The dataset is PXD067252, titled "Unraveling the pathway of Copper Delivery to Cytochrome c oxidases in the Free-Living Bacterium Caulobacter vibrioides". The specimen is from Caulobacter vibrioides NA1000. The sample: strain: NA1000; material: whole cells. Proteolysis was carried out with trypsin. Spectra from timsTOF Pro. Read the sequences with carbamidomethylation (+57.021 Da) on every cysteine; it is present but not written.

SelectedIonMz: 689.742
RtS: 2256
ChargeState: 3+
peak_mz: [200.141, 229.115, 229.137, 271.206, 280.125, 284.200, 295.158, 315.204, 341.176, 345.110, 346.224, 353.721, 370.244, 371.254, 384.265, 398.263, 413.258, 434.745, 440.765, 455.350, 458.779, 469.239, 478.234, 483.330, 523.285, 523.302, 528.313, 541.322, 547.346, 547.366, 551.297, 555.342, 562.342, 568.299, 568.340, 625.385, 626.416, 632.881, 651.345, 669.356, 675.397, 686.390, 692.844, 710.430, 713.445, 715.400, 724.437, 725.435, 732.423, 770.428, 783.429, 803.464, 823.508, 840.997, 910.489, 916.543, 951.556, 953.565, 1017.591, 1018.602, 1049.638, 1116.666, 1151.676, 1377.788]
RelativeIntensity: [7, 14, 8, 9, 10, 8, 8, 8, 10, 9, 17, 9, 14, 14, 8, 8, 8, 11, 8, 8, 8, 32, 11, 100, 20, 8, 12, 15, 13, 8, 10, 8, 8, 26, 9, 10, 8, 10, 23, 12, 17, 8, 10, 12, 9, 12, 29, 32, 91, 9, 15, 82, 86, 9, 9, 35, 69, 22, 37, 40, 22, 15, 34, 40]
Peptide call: KAVAIPSGVQVTLAGQTVTVK
Confidence in the match: 99%
Other possibilities: none close
Formula: C92H163N25O28
Calculated monoisotopic mass: 2066.2099 Da
Intensity explained: 58%
Source protein: Large ribosomal subunit protein uL6 (rplF, B8H4E9)
Species: Caulobacter vibrioides
Observed mass: 2066.204 Da
Order not fixed by the main ion series: K1-A2, V3-A4, P6-G8, T17-K21
Peak annotations: {"547.346": "y5", "675.397": "y6", "732.423": "y7", "803.464": "y8", "916.543": "y9", "458.779": "y9++", "1017.591": "y10", "1116.666": "y11", "200.141": "b2", "370.244": "b4", "483.330": "b5", "724.437": "b8", "823.508": "b9", "951.556": "b10", "1151.676": "b12", "632.881": "b13++", "715.400": "y7-NH3", "840.997": "y17-NH3++", "353.721": "b8-H2O++", "469.239": "int(PSGVQ)", "1018.602": "y10 M+1"}